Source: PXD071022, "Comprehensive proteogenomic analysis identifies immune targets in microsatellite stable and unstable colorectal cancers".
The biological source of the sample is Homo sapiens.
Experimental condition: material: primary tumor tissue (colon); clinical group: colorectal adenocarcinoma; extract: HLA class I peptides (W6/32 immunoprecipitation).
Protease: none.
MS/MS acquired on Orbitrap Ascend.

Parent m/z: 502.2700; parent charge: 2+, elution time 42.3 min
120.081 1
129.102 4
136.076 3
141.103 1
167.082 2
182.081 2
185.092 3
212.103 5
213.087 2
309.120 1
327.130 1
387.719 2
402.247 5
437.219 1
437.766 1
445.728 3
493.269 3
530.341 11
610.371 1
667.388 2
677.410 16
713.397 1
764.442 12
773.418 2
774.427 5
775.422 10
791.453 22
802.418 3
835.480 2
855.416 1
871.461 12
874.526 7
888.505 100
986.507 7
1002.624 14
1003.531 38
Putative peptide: DPNFKNRL - 99%
Modifications: none
Intensity explained: 71%
Source protein: Mitochondrial import receptor subunit TOM20 homolog (TOMM20, Q15388)
Position in protein: 31-38
Taxon: Homo sapiens
Neutral mass: 1002.525 Da
Order not fixed by the main ion series: N6-L8
Annotation:
888.505  y(7)
1003.531  prec
791.453  y(6)
677.410  y(5)
530.341  y(4)
774.427  y(6)-NH3
212.103  internal-PN
402.247  y(3)
185.092  a(2)
493.269  prec-H2O 2+
387.719  y(6)-NH3 2+
213.087  b(2)
309.120  b(3)-H2O
855.416  b(7)-NH3
327.130  b(3)
120.081  imm F